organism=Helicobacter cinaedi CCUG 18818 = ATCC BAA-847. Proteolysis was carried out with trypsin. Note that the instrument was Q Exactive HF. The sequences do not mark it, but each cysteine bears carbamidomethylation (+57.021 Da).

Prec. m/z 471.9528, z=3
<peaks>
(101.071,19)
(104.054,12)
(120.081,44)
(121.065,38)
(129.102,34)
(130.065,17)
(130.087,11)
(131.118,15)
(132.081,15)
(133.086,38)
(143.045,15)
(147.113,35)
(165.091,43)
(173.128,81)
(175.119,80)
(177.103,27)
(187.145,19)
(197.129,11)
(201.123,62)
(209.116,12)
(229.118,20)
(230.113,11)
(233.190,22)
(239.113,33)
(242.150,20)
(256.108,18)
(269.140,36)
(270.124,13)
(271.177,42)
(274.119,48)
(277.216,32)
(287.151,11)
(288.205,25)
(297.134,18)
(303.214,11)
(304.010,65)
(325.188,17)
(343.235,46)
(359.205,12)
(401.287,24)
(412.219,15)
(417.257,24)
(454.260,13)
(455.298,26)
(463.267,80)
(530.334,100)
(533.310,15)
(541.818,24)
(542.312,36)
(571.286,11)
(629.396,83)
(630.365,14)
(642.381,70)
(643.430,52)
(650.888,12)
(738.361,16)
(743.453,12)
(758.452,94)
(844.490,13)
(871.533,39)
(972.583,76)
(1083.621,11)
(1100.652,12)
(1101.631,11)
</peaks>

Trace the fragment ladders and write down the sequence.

The precursor at m/z 471.9528, charge 3+, has a neutral mass of 1412.837 Da.

Reading the y ions from the C-terminus, with water plus a proton (19.018) as the start:
y1 147.113: +128.095 = K
y2 303.214: +156.101 = R
y3 417.257: +114.043 = N
y5 643.430: +226.173 = perhaps L/I + L/I
y6 758.452: +115.022 = D
y7 871.533: +113.081 = L/I
y8 972.583: +101.050 = T
y9 1100.652: +128.069 = Q
MH+ - last y ion: 313.19 = an unassigned stretch

The steps fix <gap 313.19>QTLD<gap 226.173>NRK, where a mass stands for residues that they leave open. L is written for L/I.

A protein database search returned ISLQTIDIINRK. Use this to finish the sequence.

313.19 = ISL (calculated 313.200)
226.173 = II (calculated 226.168)
Whole peptide: calculated 1412.835 Da, measured 1412.837.

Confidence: 99%
Assigned peaks: 147.113: y1+, 303.214: y2+, 417.257: y3+, 643.430: y5+, 758.452: y6+, 871.533: y7+, 972.583: y8+, 1100.652: y9+, 650.888: y11++, 201.123: b2+, 129.102: y1-H2O+, 130.087: y1-NH3+, 1083.621: y9-NH3+, 541.818: y9-H2O++, 542.312: y9-NH3++, 173.128: a2+, 101.071: immonium Q